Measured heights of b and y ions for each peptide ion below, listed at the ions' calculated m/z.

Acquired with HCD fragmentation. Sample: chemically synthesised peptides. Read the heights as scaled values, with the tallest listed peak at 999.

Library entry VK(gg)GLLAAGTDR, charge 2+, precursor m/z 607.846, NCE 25
175.119 30 y1
290.146 10 y2
342.214 170 b2
391.194 10 y3
399.235 40 b3
448.215 80 y4
512.319 90 b4
519.252 130 y5
558.312 320 y10(2+)
590.289 220 y6
625.403 100 b5
696.440 60 b6
703.373 260 y7
767.477 50 b7
816.457 80 y8
873.479 999 y9
1040.573 20 b10
1115.617 20 y10

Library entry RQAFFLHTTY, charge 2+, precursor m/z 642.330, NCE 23
182.081 20 y1
283.129 60 y2
384.177 100 y3
450.746 500 b7(2+)
501.269 999 b8(2+)
521.235 160 y4
551.793 659 b9(2+)
634.320 60 y5
650.341 100 b5
763.425 380 b6
781.388 40 y6
900.484 280 b7
1001.532 40 b8

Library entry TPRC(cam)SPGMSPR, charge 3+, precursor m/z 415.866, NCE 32
175.119 170 y1
180.106 20 y3(2+)
199.108 20 b2
258.123 50 b4(2+)
272.172 180 y2
301.639 60 b5(2+)
322.663 220 y6(2+)
355.209 30 b3
359.204 390 y3
378.677 20 b7(2+)
490.244 360 y4
515.240 80 b4
524.245 90 y9(2+)
547.266 999 y5
572.771 440 y10(2+)
602.271 400 b5
644.318 440 y6
731.350 10 y7
756.346 200 b7
891.381 20 y8

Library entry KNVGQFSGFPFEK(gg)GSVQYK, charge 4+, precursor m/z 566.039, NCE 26
147.113 40 y1
243.145 10 b2
264.150 20 b5(2+)
310.176 40 y2
342.214 20 b3
381.201 60 b7(2+)
399.235 30 b4
409.711 20 b8(2+)
432.891 50 y10(3+)
438.235 40 y3
462.251 40 y7(2+)
481.914 10 y11(3+)
527.294 240 b5
537.303 20 y4
578.954 20 y14(3+)
600.306 30 y9(2+)
624.335 60 y5
648.833 999 y10(2+)
674.362 140 b6
681.357 100 y6
722.367 90 y11(2+)
750.878 210 y12(2+)
761.394 30 b7
794.394 190 y13(2+)
818.416 130 b8
867.928 60 y14(2+)
923.495 40 y7
965.484 40 b9
1052.537 30 y8
1199.605 20 y9
1296.658 40 y10

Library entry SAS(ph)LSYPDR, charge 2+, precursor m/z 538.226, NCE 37
159.076 170 b2
175.119 500 y1
290.146 30 y2
326.075 70 b3
387.199 689 y3
550.262 350 y4
637.294 999 y5
750.378 200 y6

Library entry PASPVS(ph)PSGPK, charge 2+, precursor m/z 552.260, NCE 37
147.113 60 y1
169.097 999 b2
244.166 90 y2
256.129 500 b3
301.187 190 y3
353.182 60 b4
388.219 60 y4
424.699 290 y8(2+)
468.215 50 y9(2+)
485.272 619 y5
652.270 130 y6
848.391 230 y8
935.423 120 y9
1006.461 90 y10

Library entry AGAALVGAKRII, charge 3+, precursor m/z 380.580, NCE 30
129.066 230 b2
132.102 20 y1
200.103 340 b3
271.140 10 b4
300.713 10 y5(2+)
329.224 120 y6(2+)
378.758 350 y7(2+)
401.287 40 y3
435.300 210 y8(2+)
470.819 260 y9(2+)
506.337 120 y10(2+)
529.382 70 y4
534.848 240 y11(2+)
600.419 90 y5
657.441 999 y6
756.509 539 y7
869.593 100 y8
940.630 30 y9

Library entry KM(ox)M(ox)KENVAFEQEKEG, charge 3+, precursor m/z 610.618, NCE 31
205.082 97 y2
276.138 125 b2
333.177 555 y3
340.659 55 b5(2+)
360.164 28 y6(2+)
397.680 194 b6(2+)
423.173 111 b3
447.215 375 b7(2+)
462.219 222 y4
482.733 458 b8(2+)
551.268 69 b4
556.267 250 b9(2+)
590.278 305 y5
620.789 208 b10(2+)
680.311 69 b5
684.818 194 b11(2+)
704.341 83 y12(2+)
719.321 513 y6
749.339 319 b12(2+)
777.859 42 y13(2+)
794.354 83 b6
813.387 139 b13(2+)
851.377 111 y14(2+)
866.389 999 y7
893.422 97 b7
937.426 694 y8
964.459 83 b8
1036.495 55 y9
1150.537 42 y10

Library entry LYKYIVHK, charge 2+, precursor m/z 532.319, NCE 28
147.113 300 y1
277.155 200 b2
284.172 240 y2
383.240 160 y3
394.245 529 y6(2+)
405.250 70 b3
459.266 60 b7(2+)
475.777 480 y7(2+)
496.324 170 y4
568.313 120 b4
659.388 859 y5
681.397 80 b5
780.465 120 b6
787.482 999 y6
917.524 200 b7
950.546 210 y7

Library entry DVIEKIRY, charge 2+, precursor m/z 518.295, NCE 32
215.103 460 b2
290.184 30 y4(2+)
328.187 90 b3
338.182 100 y2
354.706 40 y5(2+)
411.248 490 y6(2+)
427.758 50 b7(2+)
451.266 220 y3
457.229 20 b4
460.782 110 y7(2+)
579.361 529 y4
698.408 10 b6
708.404 999 y5
821.488 759 y6